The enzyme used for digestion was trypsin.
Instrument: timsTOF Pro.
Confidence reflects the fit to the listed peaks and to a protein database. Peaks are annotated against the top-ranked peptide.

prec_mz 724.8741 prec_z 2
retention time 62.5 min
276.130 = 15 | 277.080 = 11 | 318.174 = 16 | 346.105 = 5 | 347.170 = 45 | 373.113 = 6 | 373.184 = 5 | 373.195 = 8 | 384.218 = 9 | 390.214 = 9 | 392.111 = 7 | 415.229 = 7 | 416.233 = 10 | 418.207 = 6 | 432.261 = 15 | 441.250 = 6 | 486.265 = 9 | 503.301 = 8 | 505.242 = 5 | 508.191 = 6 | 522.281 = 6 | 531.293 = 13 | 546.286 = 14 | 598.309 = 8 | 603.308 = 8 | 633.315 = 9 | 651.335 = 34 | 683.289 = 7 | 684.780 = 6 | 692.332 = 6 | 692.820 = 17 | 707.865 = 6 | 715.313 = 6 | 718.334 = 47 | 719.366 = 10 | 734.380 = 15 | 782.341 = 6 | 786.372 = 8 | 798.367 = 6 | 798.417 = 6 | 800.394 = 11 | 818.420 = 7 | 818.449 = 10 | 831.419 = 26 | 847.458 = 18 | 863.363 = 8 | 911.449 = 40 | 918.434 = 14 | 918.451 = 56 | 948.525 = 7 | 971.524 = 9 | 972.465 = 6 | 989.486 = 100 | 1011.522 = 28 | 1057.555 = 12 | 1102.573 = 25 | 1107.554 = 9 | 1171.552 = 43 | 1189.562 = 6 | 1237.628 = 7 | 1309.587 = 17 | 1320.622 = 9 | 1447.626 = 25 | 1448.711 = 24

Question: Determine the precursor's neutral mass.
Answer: Neutral mass: 1447.734 Da; formula: (m/z − 1.00728) × 2.

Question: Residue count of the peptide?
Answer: 15 amino acid residues.

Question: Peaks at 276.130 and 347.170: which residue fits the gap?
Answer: The step is 71.040; alanine (A) has residue mass 71.037 and matches it.

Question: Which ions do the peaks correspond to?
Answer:
276.130,b3
318.174,y3
347.170,b4
531.293,b6
546.286,y5
651.335,y14^2
718.334,y7
831.419,y8
918.451,y9
972.465,y10-17
989.486,y10
1102.573,y11

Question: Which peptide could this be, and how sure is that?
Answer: FGAAIASIGDIDGNK
Assignment confidence: near certain

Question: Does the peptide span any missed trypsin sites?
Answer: Count: 0.

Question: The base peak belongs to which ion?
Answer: At m/z 989.486: y10, corresponding to the last 10 residues (ASIGDIDGNK), charge 1+.